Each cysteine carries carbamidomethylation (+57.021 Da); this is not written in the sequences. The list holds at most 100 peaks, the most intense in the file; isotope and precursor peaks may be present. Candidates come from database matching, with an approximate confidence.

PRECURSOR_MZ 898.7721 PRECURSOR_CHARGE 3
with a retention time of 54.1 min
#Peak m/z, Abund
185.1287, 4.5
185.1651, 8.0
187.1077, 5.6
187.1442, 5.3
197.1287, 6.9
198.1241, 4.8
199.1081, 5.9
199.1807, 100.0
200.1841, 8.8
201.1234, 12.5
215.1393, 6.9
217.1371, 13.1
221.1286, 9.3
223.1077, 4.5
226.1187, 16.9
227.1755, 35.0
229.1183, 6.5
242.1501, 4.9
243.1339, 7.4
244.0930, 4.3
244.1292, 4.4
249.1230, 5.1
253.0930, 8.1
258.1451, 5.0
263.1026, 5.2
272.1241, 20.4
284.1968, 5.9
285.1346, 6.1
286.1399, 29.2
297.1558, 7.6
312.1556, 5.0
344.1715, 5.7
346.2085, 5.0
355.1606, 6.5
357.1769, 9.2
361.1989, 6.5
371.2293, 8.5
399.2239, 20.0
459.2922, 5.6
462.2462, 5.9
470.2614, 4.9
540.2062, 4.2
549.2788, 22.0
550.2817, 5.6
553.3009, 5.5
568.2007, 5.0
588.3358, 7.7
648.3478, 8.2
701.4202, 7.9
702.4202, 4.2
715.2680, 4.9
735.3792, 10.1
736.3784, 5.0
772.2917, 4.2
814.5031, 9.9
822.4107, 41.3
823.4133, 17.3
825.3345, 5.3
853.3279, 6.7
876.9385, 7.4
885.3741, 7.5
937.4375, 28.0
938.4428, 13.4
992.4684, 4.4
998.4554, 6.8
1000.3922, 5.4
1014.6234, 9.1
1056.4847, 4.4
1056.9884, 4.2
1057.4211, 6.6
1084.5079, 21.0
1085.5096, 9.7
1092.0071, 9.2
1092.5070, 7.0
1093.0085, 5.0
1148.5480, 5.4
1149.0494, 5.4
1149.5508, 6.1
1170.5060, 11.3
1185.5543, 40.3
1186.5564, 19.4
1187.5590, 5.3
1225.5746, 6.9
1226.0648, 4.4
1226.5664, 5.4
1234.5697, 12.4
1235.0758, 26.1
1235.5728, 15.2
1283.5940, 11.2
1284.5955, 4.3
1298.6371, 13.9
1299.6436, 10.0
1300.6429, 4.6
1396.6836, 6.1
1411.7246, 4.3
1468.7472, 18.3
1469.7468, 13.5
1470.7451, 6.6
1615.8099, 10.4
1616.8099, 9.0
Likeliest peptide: ILGDLAEDDHFGLITFDSSVSTWR [0.99]
PTMs: none | Theoretical neutral mass: 2693.2973 Da | Precursor error: -1.1 ppm | Bond coverage: 19 of 23 | Stretches of unproven order: E7-D9, W23-R24
Fragment assignments: 199.1807 = a2, 822.4107 = y7, 1185.5543 = y10, 227.1755 = b2, 286.1399 = int(LGD), 937.4375 = y8, 1235.0758 = y22^2+i, 549.2788 = y4, 1084.5079 = y9, 399.2239 = b4, 1186.5564 = y10+i, 1468.7472 = y13, 823.4133 = y7+i, 1235.5728 = y22^2+2i, 1298.6371 = y11, 1469.7468 = y13+i, 938.4428 = y8+i, 201.1234 = int(DL-CO), 1234.5697 = y22^2, 1283.5940 = b12, 1615.8099 = y14, 735.3792 = y6, 1299.6436 = y11+i, 1085.5096 = y9+i, 221.1286 = int(TF-CO), 357.1769 = int(GDLA), 1092.0071 = y19^2, 1616.8099 = y14+i, 200.1841 = a2+i, 371.2293 = a4, 648.3478 = y5, 253.0930 = int(DH), 876.9385 = y15^2, 1092.5070 = y19^2+i, 1225.5746 = y22-H2O^2, 215.1393 = int(IT), 197.1287 = int(IT-H2O), 1470.7451 = y13+2i, 229.1183 = int(DL), 361.1989 = y2, 285.1346 = int(HF), 1396.6836 = b13, 1149.5508 = y20^2+2i, 462.2462 = y3, 284.1968 = b3, 344.1715 = y2-NH3, 550.2817 = y4+i, 187.1077 = int(SV), 1148.5480 = y20^2, 1149.0494 = y20^2+i, 1187.5590 = y10+2i, 187.1442 = int(IT-CO), 263.1026 = int(FD), 249.1230 = int(TF), 736.3784 = y6+i, 1093.0085 = y19^2+2i, 1300.6429 = y11+2i, 185.1287 = int(LA), 1056.4847 = y18^2, 1411.7246 = y12, 1284.5955 = b12+i, 1056.9884 = y18^2+i

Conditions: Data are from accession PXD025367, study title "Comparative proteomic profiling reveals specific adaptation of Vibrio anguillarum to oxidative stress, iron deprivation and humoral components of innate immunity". Recorded for this sample: organism: Vibrio anguillarum. Protein cleavage by trypsin. Tandem mass spectra were obtained on Q Exactive by means of HCD fragmentation.